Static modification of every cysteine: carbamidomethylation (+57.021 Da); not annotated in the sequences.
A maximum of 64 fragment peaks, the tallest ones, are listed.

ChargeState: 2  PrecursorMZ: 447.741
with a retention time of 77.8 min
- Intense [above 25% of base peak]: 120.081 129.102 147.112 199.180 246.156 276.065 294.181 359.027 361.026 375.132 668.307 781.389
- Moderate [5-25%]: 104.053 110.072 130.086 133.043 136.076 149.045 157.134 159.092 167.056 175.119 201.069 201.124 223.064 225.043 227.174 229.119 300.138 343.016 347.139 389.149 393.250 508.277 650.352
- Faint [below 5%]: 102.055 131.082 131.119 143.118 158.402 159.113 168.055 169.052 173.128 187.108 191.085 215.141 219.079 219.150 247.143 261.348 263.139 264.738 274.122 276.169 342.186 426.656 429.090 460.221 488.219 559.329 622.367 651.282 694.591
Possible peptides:
  LLCDVFK [high]
Modified residues: only the fixed ones; Monoisotopic mass: 893.4681 Da; Bond coverage: 6 of 6; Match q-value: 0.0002; Organism: Homo sapiens; Residues whose order the peaks leave open: none
Fragment matches:
mz,ion
668.307,y5
199.180,a2
120.081,immonium F
294.181,y2
375.132,internal-CDV
781.389,y6
147.112,y1
129.102,y1-H2O
130.086,y1-NH3
389.149,internal-LCD
393.250,y3
133.043,immonium C(cam)
227.174,b2
508.277,y4
488.219,internal-LCDV
651.282,y5-NH3
276.169,y2-H2O

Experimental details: Source organism: Homo sapiens. Conditions of this sample: material: tumor tissue; clinical group: adamantinomatous craniopharyngioma. Proteins were digested with trypsin. Mass spectrometer: Q Exactive Plus. Fragmentation method: HCD.